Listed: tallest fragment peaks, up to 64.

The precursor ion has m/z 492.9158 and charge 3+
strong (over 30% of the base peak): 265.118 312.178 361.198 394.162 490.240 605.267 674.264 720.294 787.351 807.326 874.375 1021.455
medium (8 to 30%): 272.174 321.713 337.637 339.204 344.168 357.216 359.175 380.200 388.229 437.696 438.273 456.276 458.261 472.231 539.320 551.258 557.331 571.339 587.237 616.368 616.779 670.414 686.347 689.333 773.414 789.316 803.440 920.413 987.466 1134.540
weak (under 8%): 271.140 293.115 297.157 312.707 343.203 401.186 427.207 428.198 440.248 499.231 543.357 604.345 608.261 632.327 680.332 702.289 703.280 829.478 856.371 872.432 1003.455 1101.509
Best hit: VDKLTLSDDEWR (confidence 99%)
Mods: none
Theoretical neutral mass: 1475.7256 Da
Error: -0.0 ppm
Matched intensity: 44%
Cleavages seen: 9 of 11
Protein: Peptide methionine sulfoxide reductase MsrB (msrB, A0AAE6G859)
Protein positions: 2-13
Protein's organism: Myxococcus xanthus
Observed mass: 1475.726 Da
Order not shown by the fragments: D2-K3, W11-R12
What each peak is: {"y2-NH3": 344.17, "int DKL": 357.22, "y2": 361.20, "b4-H2O": 438.27, "b4": 456.28, "int DKLT": 458.26, "y3-H2O": 472.23, "y3": 490.24, "b5-H2O": 539.32, "b5": 557.33, "y4": 605.27, "b6": 670.41, "y11-H2O++": 680.33, "y11++": 689.33, "y5-H2O": 702.29, "y5": 720.29, "y6-H2O": 789.32, "y6": 807.33, "y7": 920.41, "y8-H2O": 1003.46, "y8": 1021.46, "y9": 1134.54}
Further peaks fit a co-eluting peptide: DMMNLSLSC(cam)DHR (3+, m/z 493.54): y2 312.18, y3 427.21, y4 587.24, y5 674.26, y6 787.35, y8 987.47, y9 1101.51

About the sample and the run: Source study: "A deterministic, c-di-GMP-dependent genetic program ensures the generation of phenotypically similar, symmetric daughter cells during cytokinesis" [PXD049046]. The sample under study is from Myxococcus xanthus. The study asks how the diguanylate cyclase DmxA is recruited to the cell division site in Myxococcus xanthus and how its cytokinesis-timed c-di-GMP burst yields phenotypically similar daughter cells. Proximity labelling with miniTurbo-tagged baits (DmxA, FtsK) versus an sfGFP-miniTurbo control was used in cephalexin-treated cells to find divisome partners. Peptides were produced with trypsin as the protease. The measurements used Orbitrap Exploris 480 as the mass spectrometer and HCD for fragmentation.